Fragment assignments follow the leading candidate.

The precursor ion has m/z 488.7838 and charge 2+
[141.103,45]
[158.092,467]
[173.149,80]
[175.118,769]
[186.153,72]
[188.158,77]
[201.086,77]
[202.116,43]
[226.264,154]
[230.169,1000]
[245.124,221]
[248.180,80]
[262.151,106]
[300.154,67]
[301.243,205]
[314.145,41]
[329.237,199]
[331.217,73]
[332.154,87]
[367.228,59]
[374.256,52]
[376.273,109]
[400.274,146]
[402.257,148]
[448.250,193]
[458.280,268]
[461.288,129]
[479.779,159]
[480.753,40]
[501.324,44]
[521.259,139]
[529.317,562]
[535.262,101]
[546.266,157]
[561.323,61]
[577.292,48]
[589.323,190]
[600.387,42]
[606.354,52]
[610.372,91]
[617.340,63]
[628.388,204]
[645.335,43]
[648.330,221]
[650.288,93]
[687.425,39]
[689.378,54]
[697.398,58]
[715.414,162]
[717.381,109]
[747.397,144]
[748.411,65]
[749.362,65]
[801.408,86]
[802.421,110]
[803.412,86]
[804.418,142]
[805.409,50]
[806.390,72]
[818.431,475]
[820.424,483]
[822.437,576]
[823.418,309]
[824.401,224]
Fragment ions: 175.118 y1 +R, 262.151 y2 +S, 448.250 y4 +VS, 577.292 y5 +E, 648.330 y6 +A, 329.237 b1 +[+229.1629]-V, 400.274 b2 +A, 529.317 b3 +E, 628.388 b4 +V, 715.414 b5 +S, 158.092 y1-NH3, 245.124 y2-NH3, 332.154 y3-NH3, 610.372 b4-H2O, 301.243 a1, 501.324 a3, 600.387 a4, 687.425 a5, 479.779 parent-H2O 2+, 300.154 internal AEV, 230.169 cleaved tag
Proposed sequence: [+229.1629]-VAEVSSR (confidence 0.99)
Chemical formula: C38[13C]4H74N11[15N]O14; Explained intensity: 48%; Organism: Homo sapiens

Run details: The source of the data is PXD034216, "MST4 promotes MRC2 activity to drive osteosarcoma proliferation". Organism(s): Homo sapiens. Experimental condition: strain: SaOS-2; material: osteosarcoma cells; tmt mix: MST4 overexpression and empty vector control, three replicates each. The digestion used trypsin. Recorded with HCD fragmentation (instrument: Orbitrap Fusion).